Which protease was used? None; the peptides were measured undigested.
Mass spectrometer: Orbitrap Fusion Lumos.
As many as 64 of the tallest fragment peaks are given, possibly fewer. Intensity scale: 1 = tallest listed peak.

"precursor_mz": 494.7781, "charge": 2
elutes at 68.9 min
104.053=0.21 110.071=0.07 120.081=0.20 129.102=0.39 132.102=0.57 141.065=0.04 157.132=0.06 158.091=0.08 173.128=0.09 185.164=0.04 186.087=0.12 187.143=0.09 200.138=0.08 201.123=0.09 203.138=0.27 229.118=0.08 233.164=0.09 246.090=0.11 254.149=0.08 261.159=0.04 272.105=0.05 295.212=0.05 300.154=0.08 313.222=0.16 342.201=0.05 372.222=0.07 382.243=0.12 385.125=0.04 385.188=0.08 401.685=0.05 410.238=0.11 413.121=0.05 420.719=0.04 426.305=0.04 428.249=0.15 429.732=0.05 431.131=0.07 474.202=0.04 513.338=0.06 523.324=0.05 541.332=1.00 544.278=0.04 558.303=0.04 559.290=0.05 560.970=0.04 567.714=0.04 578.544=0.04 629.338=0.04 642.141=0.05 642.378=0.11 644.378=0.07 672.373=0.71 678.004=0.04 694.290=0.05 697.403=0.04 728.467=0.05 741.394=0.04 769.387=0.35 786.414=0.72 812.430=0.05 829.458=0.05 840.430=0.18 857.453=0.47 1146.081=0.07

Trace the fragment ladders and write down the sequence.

Converting the precursor at m/z 494.7781 (2+) to neutral mass gives 987.542 Da.

Series: b; read from: N-terminus; start: a proton (1.007):
b2 200.138: +199.131 = possibly A + K (order not shown)
b3 313.222: +113.084 = L/I
b4 428.249: +115.027 = D
b5 541.332: +113.083 = L/I
b6 672.373: +131.041 = M
b7 786.414: +114.041 = N
b8 857.453: +71.039 = A
From the final b ion to the whole peptide (MH+ minus water): 113.09 = L/I

The steps fix [199.131 Da]LDLMNAL, where a mass stands for residues that they leave open. L is written for L/I.

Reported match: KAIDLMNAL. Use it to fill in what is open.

KA accounts for the 199.131 gap (calc. 199.132).
Whole peptide: calculated 987.542 Da, measured 987.542.

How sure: secure
Fragment matches:
ion	m/z
b5	541.332
b7	786.414
b6	672.373
y1	132.102
b8	857.453
b7-NH3	769.387
y2	203.138
immonium M	104.053
b8-NH3	840.430
b3	313.222
b4	428.249
internal-NA	186.087
internal-MN	246.090
b4-H2O	410.238
internal-ID-CO	201.123
internal-NA-CO	158.091
b2	200.138
y3-NH3	300.154
internal-ID	229.118
a6	644.378
a5	513.338
internal-IDL	342.201
a8	829.458
b5-H2O	523.324
b3-H2O	295.212
y5-NH3	544.278
internal-DLMN	474.202
b8-NH3²⁺	420.719